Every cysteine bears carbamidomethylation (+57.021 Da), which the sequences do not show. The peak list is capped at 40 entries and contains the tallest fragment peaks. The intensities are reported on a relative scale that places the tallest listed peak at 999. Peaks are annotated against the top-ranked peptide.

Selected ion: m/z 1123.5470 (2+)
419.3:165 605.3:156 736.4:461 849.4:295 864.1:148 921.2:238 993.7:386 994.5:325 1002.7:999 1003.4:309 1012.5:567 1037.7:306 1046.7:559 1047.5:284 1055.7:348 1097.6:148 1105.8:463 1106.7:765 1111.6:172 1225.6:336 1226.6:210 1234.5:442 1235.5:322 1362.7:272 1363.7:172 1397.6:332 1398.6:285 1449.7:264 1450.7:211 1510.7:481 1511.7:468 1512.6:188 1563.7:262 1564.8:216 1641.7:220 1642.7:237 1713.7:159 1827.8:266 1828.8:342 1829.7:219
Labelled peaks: y3 +K(+8)QK(+8) (419.3) | y5 +AD (605.3) | y6 +M (736.4) | y7 +I (849.4) | y8 +Y (1012.5) | y9 +V (1111.6) | y10 +N (1225.6) | y11 +H (1362.7) | y12 +S (1449.7) | y13 +N (1563.7) | y14^2 +Y (864.1) | y15^2 +N (921.2) | y16^2 +Y (1002.7) | b10 (1234.5) | b11 +Y (1397.6) | b12 +I (1510.7) | b13 +M (1641.7) | b15 +AD (1827.8) | b17^2 +K(+8)Q (1046.7) | y10 iso1 (1226.6) | b10 iso1 (1235.5) | y11 iso1 (1363.7) | b11 iso1 (1398.6) | y12 iso1 (1450.7) | b12 iso1 (1511.7) | y13 iso1 (1564.8) | b13 iso1 (1642.7) | b15 iso1 (1828.8)
Proposed sequence: LEYNYNSHNVYIMADK(+8)QK(+8) - 99%
Chemical formula: C87[13C]12H148N22[15N]4O31S
Backbone bonds with an ion: 14 of 17
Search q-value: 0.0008
Organism: Aequorea victoria

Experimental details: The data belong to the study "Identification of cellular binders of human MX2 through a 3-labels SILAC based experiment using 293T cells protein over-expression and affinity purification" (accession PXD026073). The specimen is from Homo sapiens. Sample conditions: strain: 293T; material: cell lysate; extract: streptavidin affinity purification. Proteolysis: trypsin. Mass spectrometer: LTQ Orbitrap Velos. MS2 resolution: low (0.5 m/z tolerance).